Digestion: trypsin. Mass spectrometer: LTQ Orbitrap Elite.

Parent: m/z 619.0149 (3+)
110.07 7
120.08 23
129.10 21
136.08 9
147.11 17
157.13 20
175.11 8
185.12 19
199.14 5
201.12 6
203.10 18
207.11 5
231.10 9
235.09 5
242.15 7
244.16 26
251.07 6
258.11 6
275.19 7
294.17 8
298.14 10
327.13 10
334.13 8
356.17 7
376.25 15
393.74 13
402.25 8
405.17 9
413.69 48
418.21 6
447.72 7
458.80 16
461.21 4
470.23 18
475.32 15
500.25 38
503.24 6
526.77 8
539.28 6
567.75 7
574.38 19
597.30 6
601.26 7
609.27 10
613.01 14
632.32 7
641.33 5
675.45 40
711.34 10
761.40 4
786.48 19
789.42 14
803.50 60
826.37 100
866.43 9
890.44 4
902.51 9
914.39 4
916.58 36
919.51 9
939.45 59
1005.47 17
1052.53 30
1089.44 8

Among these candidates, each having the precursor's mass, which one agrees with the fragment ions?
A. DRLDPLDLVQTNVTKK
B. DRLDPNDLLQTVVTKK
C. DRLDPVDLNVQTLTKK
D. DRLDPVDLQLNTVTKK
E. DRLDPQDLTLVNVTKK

Choose B, DRLDPNDLLQTVVTKK.

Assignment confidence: 99%
Matched peaks: y(1) at 147.11, VV internal at 199.14, LQ internal at 242.15, DPN internal at 327.13, b(6)^2 at 356.17, y(3) at 376.25, y(7)-NH3^2 at 393.74, y(7)^2 at 402.25, b(7)-NH3^2 at 405.17, b(7)^2 at 413.69, y(8)^2 at 458.80, b(8)^2 at 470.23, y(4) at 475.32, b(4) at 500.25, b(9)^2 at 526.77, b(5) at 597.30, prec-H2O^3 at 613.01, b(11)-H2O^2 at 632.32, b(11)^2 at 641.33, y(6) at 675.45, b(6) at 711.34, y(7)-NH3 at 786.48, y(7) at 803.50, b(7) at 826.37, y(8) at 916.58, b(8) at 939.45, b(9) at 1052.53